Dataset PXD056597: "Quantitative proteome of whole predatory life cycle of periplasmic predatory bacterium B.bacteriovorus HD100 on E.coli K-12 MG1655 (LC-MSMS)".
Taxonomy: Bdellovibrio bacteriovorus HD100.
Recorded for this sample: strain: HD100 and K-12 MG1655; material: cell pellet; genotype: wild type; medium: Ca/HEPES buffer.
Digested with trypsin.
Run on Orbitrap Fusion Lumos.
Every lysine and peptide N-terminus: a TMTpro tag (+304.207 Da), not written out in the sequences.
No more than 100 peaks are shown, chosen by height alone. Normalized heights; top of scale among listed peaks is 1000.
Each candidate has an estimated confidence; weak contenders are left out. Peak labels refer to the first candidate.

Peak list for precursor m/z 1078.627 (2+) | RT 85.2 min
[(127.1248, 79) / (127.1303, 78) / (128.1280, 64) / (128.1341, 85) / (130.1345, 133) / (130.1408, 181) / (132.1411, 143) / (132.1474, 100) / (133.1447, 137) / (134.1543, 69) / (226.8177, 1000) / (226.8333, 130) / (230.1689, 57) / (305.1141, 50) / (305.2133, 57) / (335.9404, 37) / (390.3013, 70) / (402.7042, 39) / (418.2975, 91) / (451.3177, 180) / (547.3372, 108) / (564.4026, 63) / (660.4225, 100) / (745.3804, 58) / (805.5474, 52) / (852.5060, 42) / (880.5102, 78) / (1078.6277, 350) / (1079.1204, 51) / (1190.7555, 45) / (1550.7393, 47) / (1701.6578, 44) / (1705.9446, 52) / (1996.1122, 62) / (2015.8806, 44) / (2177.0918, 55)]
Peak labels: 127.1248 tag reporter, 127.1303 tag reporter, 128.1280 tag reporter, 128.1341 tag reporter, 130.1345 tag reporter, 130.1408 tag reporter, 132.1411 tag reporter, 132.1474 tag reporter, 133.1447 tag reporter, 134.1543 tag reporter, 305.2133 tag ion, 390.3013 a1, 418.2975 b1, 451.3177 y1, 547.3372 b2, 564.4026 y2, 660.4225 b3, 805.5474 y4, 880.5102 b5, 1078.6277 precursor^2+, 1079.1204 precursor^2+ 13C, 1705.9446 b12
Top candidate: IEIGYLENDQLLK - 99%
Calculated mass: 2155.2386 Da | Cleavages seen: 7 of 12 | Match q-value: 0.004 | Protein's organism: Bdellovibrio bacteriovorus